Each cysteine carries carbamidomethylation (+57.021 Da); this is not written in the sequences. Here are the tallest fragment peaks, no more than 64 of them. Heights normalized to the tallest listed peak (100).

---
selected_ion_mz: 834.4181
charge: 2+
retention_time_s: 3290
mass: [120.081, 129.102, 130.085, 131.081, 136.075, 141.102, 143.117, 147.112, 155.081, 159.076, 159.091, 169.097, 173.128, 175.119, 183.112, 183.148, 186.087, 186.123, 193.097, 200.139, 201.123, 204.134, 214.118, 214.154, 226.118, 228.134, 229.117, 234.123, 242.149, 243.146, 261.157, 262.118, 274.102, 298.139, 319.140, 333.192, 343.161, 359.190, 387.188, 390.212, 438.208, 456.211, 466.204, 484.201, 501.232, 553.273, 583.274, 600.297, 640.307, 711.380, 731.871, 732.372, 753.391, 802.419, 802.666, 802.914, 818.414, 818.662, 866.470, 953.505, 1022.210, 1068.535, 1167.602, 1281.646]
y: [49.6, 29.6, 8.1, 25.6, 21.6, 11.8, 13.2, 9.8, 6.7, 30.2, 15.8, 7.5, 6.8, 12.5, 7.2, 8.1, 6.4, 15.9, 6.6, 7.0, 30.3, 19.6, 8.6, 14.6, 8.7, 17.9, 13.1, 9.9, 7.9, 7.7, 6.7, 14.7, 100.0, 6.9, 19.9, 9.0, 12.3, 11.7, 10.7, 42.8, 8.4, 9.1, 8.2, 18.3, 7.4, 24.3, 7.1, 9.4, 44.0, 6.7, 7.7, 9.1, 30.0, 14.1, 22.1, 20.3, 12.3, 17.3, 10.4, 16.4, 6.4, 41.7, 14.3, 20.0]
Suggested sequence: unidentified
Measured neutral mass: 1666.822 Da

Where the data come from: The sample: material: lung. The peptides result from digestion with trypsin. MS/MS fragmentation: HCD.